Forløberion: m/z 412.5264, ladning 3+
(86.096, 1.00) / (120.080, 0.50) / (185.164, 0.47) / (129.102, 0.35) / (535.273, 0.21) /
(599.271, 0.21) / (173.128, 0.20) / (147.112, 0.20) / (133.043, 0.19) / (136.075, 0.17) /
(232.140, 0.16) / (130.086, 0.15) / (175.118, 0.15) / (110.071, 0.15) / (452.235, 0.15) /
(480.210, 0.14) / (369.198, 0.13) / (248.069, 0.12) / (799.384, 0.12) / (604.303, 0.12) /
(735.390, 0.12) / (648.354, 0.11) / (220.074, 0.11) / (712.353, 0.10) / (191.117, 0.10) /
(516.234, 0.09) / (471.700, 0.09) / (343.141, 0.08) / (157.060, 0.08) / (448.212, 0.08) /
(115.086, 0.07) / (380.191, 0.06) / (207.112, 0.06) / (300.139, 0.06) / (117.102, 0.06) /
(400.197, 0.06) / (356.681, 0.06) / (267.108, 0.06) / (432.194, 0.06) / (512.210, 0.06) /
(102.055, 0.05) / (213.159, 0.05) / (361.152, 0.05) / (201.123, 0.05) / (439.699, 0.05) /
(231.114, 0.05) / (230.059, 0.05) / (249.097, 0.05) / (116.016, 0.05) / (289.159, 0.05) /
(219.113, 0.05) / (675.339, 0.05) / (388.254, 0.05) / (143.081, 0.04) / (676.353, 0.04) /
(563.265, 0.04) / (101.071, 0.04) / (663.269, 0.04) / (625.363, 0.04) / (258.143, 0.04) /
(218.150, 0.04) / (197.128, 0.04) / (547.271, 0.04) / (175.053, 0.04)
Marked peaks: 175.12: y1, 232.14: y2, 369.20: y3, 516.23: y4, 663.27: y5, 432.19: y7(2+), 512.21: y8(2+), 213.16: b2, 452.24: y4-CH4SO, 599.27: y5-CH4SO, 712.35: y6-CH4SO, 799.38: y7-CH4SO, 400.20: y7-CH4SO(2+), 480.21: y8-CH4SO(2+), 185.16: a2, 343.14: int(C[+57.0215]SL-H2O), 361.15: int(C[+57.0215]SL), 86.10: imm L/I, 110.07: imm H, 133.04: imm C(cam)
Best candidate: LVC[+57.0215]SLM[+15.9949]M[+15.9949]HGR
Reliability: high
Chemical formula: C49H86N16O15S3
Monoisotopic mass: 1234.5621 Da
Precursor error: -3.8 ppm
Backbone bonds with an ion: 7 of 9
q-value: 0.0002
From protein: RP-S5e (MEDL_35216, A0A8S3STG6)
Location: 73-82
Residues the ladder does not order: L1-V2, S4-L5

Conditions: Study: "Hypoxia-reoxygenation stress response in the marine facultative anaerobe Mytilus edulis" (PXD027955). Sample organism: Mytilus edulis. Digestive gland mitochondria; Pro-Q Diamond phosphoprotein enrichment; short SDS-PAGE, in-gel reduction, alkylation, trypsin digestion, StageTip cleanup; nano-LC reversed phase ESI-MS/MS on Q Exactive Plus, label-free. Sample conditions: material: digestive gland mitochondria; extract: phosphoprotein enrichment; treatment: normoxic control. The digestion used trypsin.